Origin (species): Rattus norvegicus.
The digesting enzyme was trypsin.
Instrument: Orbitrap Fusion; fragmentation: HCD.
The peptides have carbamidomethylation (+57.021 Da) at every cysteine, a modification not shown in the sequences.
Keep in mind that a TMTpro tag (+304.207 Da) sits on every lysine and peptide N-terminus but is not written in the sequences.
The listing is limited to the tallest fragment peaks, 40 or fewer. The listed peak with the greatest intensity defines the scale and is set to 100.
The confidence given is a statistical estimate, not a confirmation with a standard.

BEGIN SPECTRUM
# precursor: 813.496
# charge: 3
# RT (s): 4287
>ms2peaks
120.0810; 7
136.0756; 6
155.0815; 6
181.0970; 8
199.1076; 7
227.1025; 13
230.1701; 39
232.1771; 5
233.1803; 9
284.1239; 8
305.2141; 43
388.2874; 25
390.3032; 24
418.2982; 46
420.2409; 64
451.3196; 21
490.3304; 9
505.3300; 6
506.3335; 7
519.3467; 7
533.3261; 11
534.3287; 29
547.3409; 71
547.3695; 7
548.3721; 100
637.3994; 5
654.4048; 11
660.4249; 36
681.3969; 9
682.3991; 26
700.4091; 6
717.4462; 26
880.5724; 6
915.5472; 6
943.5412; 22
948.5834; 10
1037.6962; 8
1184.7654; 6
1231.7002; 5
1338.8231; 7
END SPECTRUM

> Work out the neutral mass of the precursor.
Result 2437.466 Da; calc: (m/z − 1.00728) × 3.

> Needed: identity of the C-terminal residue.
K = lysine.

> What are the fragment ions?
548.3721 -> y2 | 547.3409 -> b2 | 418.2982 -> b1 | 305.2141 -> tag ion | 660.4249 -> b3 | 717.4462 -> b4 | 390.3032 -> a1 | 943.5412 -> b6 | 451.3196 -> y1 | 227.1025 -> int PE | 948.5834 -> int PTLFGK | 490.3304 -> int GK | 1037.6962 -> y4 | 284.1239 -> int GPE | 181.0970 -> int PT-H2O | 519.3467 -> y4(2+) | 120.0810 -> F immonium | 199.1076 -> int PT | 155.0815 -> int GP | 915.5472 -> a6 | 1184.7654 -> y5 | 637.3994 -> int FGK

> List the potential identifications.
IEIGPEPTLFGKPK (confidence 0.99)

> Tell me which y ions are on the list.
y1, y2, y4 and y5.

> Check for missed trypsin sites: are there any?
None.

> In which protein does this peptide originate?
Inositol polyphosphate-5-phosphatase F (Inpp5f, A0A8I5ZLP4), residues 684 to 697; it is shared, with other genes numbering 1.

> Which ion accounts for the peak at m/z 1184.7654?
That's y5 at m/z 1184.7654, in other words the last 5 residues (FGKPK), charge 1+.